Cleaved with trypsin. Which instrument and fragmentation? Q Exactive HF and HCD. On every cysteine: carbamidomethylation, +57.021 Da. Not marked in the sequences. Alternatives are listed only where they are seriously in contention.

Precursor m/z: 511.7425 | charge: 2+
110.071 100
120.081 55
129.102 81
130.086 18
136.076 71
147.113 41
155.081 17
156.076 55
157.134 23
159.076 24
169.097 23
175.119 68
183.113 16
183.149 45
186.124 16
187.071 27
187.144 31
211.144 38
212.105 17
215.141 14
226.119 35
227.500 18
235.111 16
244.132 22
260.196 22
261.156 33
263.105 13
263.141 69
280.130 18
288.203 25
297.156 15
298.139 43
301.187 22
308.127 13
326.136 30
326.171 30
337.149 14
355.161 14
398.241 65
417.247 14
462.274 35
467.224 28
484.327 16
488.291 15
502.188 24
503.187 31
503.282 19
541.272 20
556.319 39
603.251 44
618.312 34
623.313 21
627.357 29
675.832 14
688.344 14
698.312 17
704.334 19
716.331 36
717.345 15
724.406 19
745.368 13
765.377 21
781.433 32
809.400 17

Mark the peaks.
y(1) +K (147.113) | y(2) +N (261.156) | y(4) +LE (503.282) | y(5) +D (618.312) | y(6) +F (765.377) | y(1)-H2O (129.102) | y(1)-NH3 (130.086) | y(2)-NH3 (244.132) | b(4)-H2O (502.188) | immonium F (120.081)

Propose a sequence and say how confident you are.
QEFDLENK (prob. 0.99)

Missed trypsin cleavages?
Missed sites: 0.

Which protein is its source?
PGM5 protein (PGM5, A6QNJ7), residues 178 to 185.